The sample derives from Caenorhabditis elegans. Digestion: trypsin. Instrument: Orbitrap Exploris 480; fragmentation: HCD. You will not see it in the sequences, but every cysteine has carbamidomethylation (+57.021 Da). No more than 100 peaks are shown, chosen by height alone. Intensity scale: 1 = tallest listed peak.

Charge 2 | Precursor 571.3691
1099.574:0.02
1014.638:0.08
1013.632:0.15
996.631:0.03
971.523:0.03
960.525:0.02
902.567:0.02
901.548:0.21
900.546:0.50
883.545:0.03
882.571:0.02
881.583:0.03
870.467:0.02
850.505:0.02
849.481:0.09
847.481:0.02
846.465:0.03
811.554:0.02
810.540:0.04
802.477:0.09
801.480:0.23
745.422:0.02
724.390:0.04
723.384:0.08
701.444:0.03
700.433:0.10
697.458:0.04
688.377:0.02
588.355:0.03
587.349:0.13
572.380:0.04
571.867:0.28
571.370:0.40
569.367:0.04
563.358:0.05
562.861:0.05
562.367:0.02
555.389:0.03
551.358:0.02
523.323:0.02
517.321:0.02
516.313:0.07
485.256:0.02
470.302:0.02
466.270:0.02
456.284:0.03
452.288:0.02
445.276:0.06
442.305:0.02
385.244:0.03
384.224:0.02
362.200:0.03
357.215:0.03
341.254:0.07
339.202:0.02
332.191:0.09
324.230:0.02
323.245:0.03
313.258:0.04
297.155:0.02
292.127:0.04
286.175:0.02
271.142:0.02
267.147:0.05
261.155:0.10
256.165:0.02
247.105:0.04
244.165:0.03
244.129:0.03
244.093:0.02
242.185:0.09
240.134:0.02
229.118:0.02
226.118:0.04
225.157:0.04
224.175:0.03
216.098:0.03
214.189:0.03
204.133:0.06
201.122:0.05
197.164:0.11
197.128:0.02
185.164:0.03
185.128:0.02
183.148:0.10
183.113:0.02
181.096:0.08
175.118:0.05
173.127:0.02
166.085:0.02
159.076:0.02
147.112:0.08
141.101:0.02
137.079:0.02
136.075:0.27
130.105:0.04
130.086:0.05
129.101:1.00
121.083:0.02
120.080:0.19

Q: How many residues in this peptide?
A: Length: 11 residues.

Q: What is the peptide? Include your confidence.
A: KIVTLAALANK, confident

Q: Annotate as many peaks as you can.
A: 129.101 = y1-H2O+; 900.546 = y9+; 571.370 = prec++; 571.867 = prec++ isotope; 801.480 = y8+; 901.548 = y9+ isotope; 1013.632 = y10+; 587.349 = y6+; 261.155 = y2+; 700.433 = y7+; 802.477 = y8+ isotope; 242.185 = b2+; 332.191 = y3+; 1014.638 = y10+ isotope; 147.112 = y1+; 341.254 = b3+; 516.313 = y5+; 445.276 = y4+; 130.086 = y1-NH3+; 697.458 = b7+; 810.540 = b8+; 130.105 = y1-H2O+ isotope; 225.157 = b2-NH3+; 313.258 = a3+; 214.189 = a2+; 881.583 = b9+; 588.355 = y6+ isotope; 224.175 = b2-H2O+; 555.389 = b5+; 323.245 = b3-H2O+; 357.215 = TLAA internal; 385.244 = VTLA internal; 244.129 = y2-NH3+; 256.165 = LAA internal; 517.321 = y5+ isotope; 324.230 = b3-NH3+; 286.175 = TLA internal; 562.367 = prec-H2O++; 442.305 = b4+

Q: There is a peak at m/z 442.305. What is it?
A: The annotation at m/z 442.305 is b4+, which stands for the first 4 residues (KIVT), charge 1+.

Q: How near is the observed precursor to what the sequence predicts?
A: Compared with the calculated m/z (571.3688), the error amounts to +0.5 ppm.